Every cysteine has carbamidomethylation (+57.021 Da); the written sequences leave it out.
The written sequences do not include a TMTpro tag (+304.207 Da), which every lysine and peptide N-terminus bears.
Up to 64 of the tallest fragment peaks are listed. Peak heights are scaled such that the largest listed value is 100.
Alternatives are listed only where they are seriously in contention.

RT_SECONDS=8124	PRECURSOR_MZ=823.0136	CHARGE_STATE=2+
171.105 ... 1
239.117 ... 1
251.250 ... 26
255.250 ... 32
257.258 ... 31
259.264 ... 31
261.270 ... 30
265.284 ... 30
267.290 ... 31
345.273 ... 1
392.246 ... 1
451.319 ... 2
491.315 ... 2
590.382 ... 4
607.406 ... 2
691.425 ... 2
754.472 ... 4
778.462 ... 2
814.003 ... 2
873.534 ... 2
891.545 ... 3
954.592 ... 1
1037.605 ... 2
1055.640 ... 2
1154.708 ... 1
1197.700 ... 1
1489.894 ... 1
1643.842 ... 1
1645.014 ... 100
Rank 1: SVVTSIFGVK
Confidence: probable, 90%
Modified residues: only the fixed ones; Elemental formula: C64[13C]14H131N13[15N]4O20; Theoretical neutral mass: 1644.0107 Da; Precursor mass error: +1.2 ppm; Matched intensity: 38%; Bonds covered: 8 of 9
Peak labels: 392.246 -> b1+ | 451.319 -> y1+ | 491.315 -> b2+ | 590.382 -> b3+ | 607.406 -> y3+ | 691.425 -> b4+ | 754.472 -> y4+ | 778.462 -> b5+ | 814.003 -> precursor-H2O++ | 873.534 -> b6-H2O+ | 891.545 -> b6+ | 954.592 -> y6+ | 1055.640 -> y7+ | 1154.708 -> y8+ | 1645.014 -> precursor+

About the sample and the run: The material is from Cricetulus griseus. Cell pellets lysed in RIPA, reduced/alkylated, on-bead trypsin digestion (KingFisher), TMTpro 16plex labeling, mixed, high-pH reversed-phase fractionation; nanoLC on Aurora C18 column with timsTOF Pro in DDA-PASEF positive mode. Sample conditions: run type: fraction series; strain: CHO-K1 GS; material: cells; extract: tryptic peptides, high pH reversed-phase fraction; fraction: fraction 4. The digest was prepared with trypsin. Run on timsTOF Pro.